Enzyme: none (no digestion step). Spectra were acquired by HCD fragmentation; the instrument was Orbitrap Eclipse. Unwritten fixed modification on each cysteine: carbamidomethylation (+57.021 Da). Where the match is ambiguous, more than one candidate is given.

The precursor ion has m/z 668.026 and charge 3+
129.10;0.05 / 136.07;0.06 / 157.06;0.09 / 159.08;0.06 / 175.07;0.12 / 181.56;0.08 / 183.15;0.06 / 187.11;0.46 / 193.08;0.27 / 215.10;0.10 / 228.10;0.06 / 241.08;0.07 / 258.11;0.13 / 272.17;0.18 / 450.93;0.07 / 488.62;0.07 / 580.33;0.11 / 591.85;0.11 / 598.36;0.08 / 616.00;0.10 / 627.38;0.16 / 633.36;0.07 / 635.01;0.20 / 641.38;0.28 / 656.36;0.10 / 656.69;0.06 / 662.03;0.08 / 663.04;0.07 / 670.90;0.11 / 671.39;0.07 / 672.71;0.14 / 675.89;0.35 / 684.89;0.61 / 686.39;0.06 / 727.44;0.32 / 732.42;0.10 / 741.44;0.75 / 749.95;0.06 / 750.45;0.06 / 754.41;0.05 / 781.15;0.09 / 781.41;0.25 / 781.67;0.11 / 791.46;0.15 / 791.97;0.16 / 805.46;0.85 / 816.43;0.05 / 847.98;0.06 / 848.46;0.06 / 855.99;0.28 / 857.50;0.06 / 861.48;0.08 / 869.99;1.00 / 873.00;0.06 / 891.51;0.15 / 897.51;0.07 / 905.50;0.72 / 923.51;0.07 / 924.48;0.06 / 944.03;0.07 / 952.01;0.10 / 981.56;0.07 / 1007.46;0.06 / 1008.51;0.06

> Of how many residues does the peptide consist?
18 residues in total.

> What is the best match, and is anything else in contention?
RQLSLPRFPSVSLQEASS (0.99)

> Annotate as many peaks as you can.
193.08 y2
598.36 b5
591.85 b10^2
641.38 b11^2
684.89 b12^2
741.44 b13^2
805.46 b14^2
869.99 b15^2
905.50 b16^2
175.07 y2-H2O
981.56 b8-NH3
675.89 b12-H2O^2
861.48 b15-NH3^2
662.03 precursor-H2O^3
159.08 AS internal
187.11 SV internal
258.11 QE internal

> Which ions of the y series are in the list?
y2.

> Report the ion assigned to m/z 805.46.
The annotation at m/z 805.46 is b14^2, which stands for the first 14 residues (RQLSLPRFPSVSLQ), charge 2+.

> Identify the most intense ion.
m/z 869.99 represents b15^2, namely the first 15 residues (RQLSLPRFPSVSLQE), charge 2+.